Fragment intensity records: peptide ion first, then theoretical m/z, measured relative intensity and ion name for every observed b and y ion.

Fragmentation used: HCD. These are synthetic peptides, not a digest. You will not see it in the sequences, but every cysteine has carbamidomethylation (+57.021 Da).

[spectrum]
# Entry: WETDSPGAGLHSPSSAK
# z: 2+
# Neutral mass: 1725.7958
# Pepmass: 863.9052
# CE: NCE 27
#Peak m/z, int %, ion
1580.698, 2, b16
1411.681, 20, y15
1310.634, 13, y14
1238.544, 17, b12
1195.607, 35, y13
1151.512, 15, b11
1108.575, 100, y12
1014.453, 7, b10
1011.522, 14, y11
954.500, 6, y10
883.463, 26, y9
844.347, 6, b8
790.852, 5, b16(2+)
770.866, 14, y16(2+)
716.289, 2, b6
713.358, 21, y7
706.344, 83, y15(2+)
655.820, 8, y14(2+)
619.236, 28, b5
598.307, 41, y13(2+)
576.299, 33, y6
554.791, 22, y12(2+)
532.204, 21, b4
489.267, 39, y5
417.177, 11, b3
392.214, 2, y4
316.129, 41, b2
305.182, 4, y3
218.150, 4, y2
147.113, 2, y1

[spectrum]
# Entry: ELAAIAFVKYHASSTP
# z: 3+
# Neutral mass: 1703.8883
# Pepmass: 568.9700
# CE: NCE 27
#Peak m/z, int %, ion
989.505, 4, y9
731.888, 23, y14(2+)
701.380, 3, b13(2+)
696.370, 8, y13(2+)
660.851, 11, y12(2+)
604.309, 11, y11(2+)
568.790, 19, y10(2+)
385.208, 6, b4
314.171, 5, b3
243.134, 13, b2
217.118, 7, y2
116.071, 100, y1

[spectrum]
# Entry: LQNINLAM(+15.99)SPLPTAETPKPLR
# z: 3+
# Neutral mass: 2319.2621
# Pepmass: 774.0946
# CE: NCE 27
#Peak m/z, int %, ion
1553.836, 3, y14
1406.800, 11, y13
1319.768, 21, y12
1222.715, 3, y11
1211.645, 3, b11
1109.631, 61, y10
1040.067, 23, y19(2+)
1012.579, 6, y9
1001.508, 3, b9
983.046, 10, y18(2+)
926.503, 52, y17(2+)
914.476, 4, b8
911.531, 9, y8
869.482, 22, y16(2+)
840.494, 9, y7
812.940, 77, y15(2+)
777.421, 38, y14(2+)
767.441, 6, b7
711.451, 13, y6
703.904, 41, y13(2+)
696.404, 18, b6
660.388, 46, y12(2+)
611.861, 5, y11(2+)
610.404, 28, y5
583.320, 14, b5
555.319, 85, y10(2+)
513.351, 1, y4
506.793, 2, y9(2+)
469.277, 30, b4
456.269, 6, y8(2+)
420.751, 1, y7(2+)
385.256, 25, y3
356.193, 100, b3
305.705, 3, y5(2+)
242.150, 96, b2
175.119, 10, y1

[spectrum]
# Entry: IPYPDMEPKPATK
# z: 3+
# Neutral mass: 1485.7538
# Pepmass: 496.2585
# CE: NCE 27
#Peak m/z, int %, ion
1113.561, 16, y10
1016.508, 2, y9
901.481, 3, y8
846.370, 4, b7
770.441, 2, y7
717.328, 2, b6
687.342, 44, y12(2+)
641.398, 15, y6
638.816, 39, y11(2+)
620.308, 1, b11(2+)
586.287, 4, b5
557.284, 100, y10(2+)
544.345, 1, y5
508.758, 2, y9(2+)
451.244, 9, y8(2+)
416.250, 8, y4
374.207, 2, b3
321.203, 11, y6(2+)
248.160, 1, y2
211.144, 7, b2
147.113, 3, y1

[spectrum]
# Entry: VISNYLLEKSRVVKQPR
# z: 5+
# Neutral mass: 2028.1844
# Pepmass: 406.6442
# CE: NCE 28
#Peak m/z, int %, ion
808.486, 15, y13(2+)
726.954, 28, y12(2+)
670.412, 70, y11(2+)
613.870, 72, y10(2+)
606.351, 55, y15(3+)
577.341, 39, y14(3+)
549.349, 57, y9(2+)
539.326, 72, y13(3+)
484.972, 27, y12(3+)
447.277, 100, y11(3+)
400.230, 12, y3
272.172, 42, y2
213.160, 24, b2
175.119, 48, y1

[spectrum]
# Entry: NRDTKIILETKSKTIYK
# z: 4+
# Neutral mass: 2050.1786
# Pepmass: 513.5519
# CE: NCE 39
#Peak m/z, int %, ion
1210.704, 5, y10
1097.620, 11, y9
1083.616, 2, b9
968.578, 8, y8
867.530, 5, y7
841.489, 7, b7
728.405, 19, b6
718.940, 7, y12(2+)
700.399, 14, b12(2+)
662.398, 15, y11(2+)
652.403, 8, y5
615.321, 100, b5
605.856, 30, y10(2+)
549.314, 8, y9(2+)
524.308, 21, y4
487.226, 36, b4
484.792, 18, y8(2+)
477.790, 3, b8(2+)
467.268, 3, b12(3+)
434.269, 4, y7(2+)
423.260, 7, y3
421.248, 14, b7(2+)
386.178, 94, b3
364.706, 44, b6(2+)
310.176, 55, y2
308.164, 5, b5(2+)
271.151, 18, b2
247.150, 3, y6(3+)
147.113, 87, y1

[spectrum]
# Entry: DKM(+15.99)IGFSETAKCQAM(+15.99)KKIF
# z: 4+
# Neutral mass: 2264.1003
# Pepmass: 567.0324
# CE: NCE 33
#Peak m/z, int %, ion
1041.522, 4, y8
924.413, 4, b8
881.437, 13, y15(2+)
852.926, 3, y14(2+)
795.371, 4, b7
779.392, 22, y13(2+)
753.433, 4, y6
735.876, 14, y12(2+)
708.339, 16, b6
700.681, 3, b18(3+)
682.396, 3, y5
674.667, 3, y17(3+)
671.354, 39, y11(2+)
662.986, 5, b17(3+)
625.655, 5, y16(3+)
620.831, 20, y10(2+)
587.960, 6, y15(3+)
585.312, 12, y9(2+)
568.953, 3, y14(3+)
561.270, 36, b5
535.360, 3, y4
521.265, 8, y8(2+)
519.930, 13, y13(3+)
513.234, 3, b9(2+)
504.249, 13, b4
490.920, 3, y12(3+)
462.213, 3, b12(3+)
447.905, 11, y11(3+)
441.249, 5, y7(2+)
407.265, 10, y3
398.189, 6, b7(2+)
391.165, 16, b3
377.220, 3, y6(2+)
354.673, 2, b6(2+)
341.701, 1, y5(2+)
281.139, 6, b5(2+)
279.170, 12, y2
244.129, 45, b2
166.086, 100, y1

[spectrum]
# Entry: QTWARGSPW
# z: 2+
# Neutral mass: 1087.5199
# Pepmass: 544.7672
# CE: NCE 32
#Peak m/z, int %, ion
960.469, 15, y8
884.437, 2, b8
859.421, 76, y7
787.385, 20, b7
700.353, 1, b6
673.342, 33, y6
602.305, 12, y5
487.230, 1, b4
442.722, 7, b8(2+)
430.214, 1, y7(2+)
394.196, 1, b7(2+)
389.182, 1, y3
302.150, 100, y2
230.114, 10, b2
205.097, 9, y1

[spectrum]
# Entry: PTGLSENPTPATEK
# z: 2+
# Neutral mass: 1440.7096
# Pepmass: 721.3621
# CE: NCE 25
#Peak m/z, int %, ion
1344.664, 9, y13
1295.611, 6, b13
1243.616, 36, y12
1186.595, 7, y11
1166.569, 5, b12
1073.511, 61, y10
1065.521, 5, b11
986.479, 21, y9
897.431, 22, b9
857.436, 41, y8
796.384, 3, b8
743.393, 100, y7
699.331, 40, b7
672.836, 20, y13(2+)
646.341, 10, y6
622.312, 6, y12(2+)
585.288, 20, b6
545.293, 67, y5
456.245, 23, b5
448.240, 4, y4
377.203, 16, y3
369.213, 51, b4
276.155, 13, y2
256.129, 27, b3
199.108, 36, b2
147.113, 13, y1

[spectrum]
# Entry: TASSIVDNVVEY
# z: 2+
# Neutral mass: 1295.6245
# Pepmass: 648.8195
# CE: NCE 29
#Peak m/z, int %, ion
986.515, 9, b10
950.483, 3, y8
887.447, 43, b9
837.399, 3, y7
788.378, 19, b8
674.336, 5, b7
559.309, 7, b6
460.240, 20, b5
410.192, 7, y3
347.156, 3, b4
311.124, 20, y2
260.124, 5, b3
182.081, 100, y1
173.092, 16, b2

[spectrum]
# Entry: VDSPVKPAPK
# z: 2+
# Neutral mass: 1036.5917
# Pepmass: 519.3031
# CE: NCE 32
#Peak m/z, int %, ion
938.531, 13, y9
891.493, 1, b9
823.504, 19, y8
794.441, 5, b8
736.472, 28, y7
723.404, 1, b7
639.419, 8, y6
626.351, 1, b6
540.350, 11, y5
498.256, 2, b5
469.769, 17, y9(2+)
446.250, 1, b9(2+)
412.255, 100, y4
399.187, 2, b4
368.739, 39, y7(2+)
320.213, 1, y6(2+)
315.203, 1, y3
302.135, 8, b3
270.679, 1, y5(2+)
244.166, 19, y2
215.103, 31, b2
147.113, 3, y1

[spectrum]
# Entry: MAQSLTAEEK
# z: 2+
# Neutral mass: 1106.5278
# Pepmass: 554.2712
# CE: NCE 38
#Peak m/z, int %, ion
976.495, 26, y9
905.457, 18, y8
777.399, 91, y7
703.344, 1, b7
690.367, 39, y6
632.307, 1, b6
577.283, 100, y5
531.260, 1, b5
476.235, 79, y4
453.232, 1, y8(2+)
418.175, 5, b4
405.198, 38, y3
345.687, 1, y6(2+)
331.143, 25, b3
289.145, 2, y5(2+)
276.155, 76, y2
203.085, 66, b2
147.113, 36, y1

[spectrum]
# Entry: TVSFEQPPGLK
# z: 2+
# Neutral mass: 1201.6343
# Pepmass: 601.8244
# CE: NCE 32
#Peak m/z, int %, ion
1101.594, 1, y10
1002.525, 93, y9
915.493, 15, y8
768.425, 21, y7
692.325, 1, b6
639.382, 12, y6
564.266, 1, b5
551.301, 1, y10(2+)
511.324, 100, y5
501.766, 1, y9(2+)
458.250, 2, y8(2+)
435.224, 1, b4
414.271, 10, y4
384.716, 1, y7(2+)
317.218, 3, y3
288.155, 10, b3
260.197, 1, y2
256.166, 1, y5(2+)
201.123, 45, b2
147.113, 3, y1